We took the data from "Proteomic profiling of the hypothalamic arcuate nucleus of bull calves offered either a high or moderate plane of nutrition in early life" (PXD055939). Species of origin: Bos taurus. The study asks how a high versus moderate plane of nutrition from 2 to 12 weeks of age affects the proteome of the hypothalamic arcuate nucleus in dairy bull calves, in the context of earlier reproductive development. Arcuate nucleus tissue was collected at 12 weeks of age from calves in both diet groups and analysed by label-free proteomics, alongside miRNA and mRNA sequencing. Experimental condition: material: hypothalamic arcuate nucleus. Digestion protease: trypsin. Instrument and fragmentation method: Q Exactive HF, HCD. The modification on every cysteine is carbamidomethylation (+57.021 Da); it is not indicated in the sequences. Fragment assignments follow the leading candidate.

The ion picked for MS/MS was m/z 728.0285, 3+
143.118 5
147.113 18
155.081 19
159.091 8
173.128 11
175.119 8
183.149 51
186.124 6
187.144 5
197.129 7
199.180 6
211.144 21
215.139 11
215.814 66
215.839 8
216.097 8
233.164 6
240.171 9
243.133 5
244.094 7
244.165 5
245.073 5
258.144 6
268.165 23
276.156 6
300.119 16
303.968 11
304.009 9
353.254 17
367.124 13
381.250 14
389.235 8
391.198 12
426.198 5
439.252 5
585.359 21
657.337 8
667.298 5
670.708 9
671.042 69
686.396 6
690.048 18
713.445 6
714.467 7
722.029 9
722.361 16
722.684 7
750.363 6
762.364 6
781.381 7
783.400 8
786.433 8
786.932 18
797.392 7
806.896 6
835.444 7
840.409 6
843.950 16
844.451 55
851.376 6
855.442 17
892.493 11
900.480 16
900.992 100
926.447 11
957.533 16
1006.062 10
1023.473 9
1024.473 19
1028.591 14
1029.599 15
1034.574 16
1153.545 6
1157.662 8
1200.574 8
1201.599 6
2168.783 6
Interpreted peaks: [(159.091, "imm. W"), (175.119, "y1"), (216.097, "a2"), (244.094, "b2"), (657.337, "y12^2+"), (722.029, "precursor-18^3+"), (722.361, "precursor-17^3+"), (750.363, "y13^2+"), (783.400, "y7"), (797.392, "b15^2+"), (855.442, "y15^2+"), (1200.574, "y11")]
Sequences that fit:
#1 QDGTAPLWIASQMGHSEVVR - 90%
Mods: none
Monoisotopic mass: 2181.0637 Da
Mass error: -0.0 ppm
Taxon: Bos taurus
Order not shown by the fragments: Q1-D2, G3-A5, P6-L7, A10-M13, G14-H15, S16-V19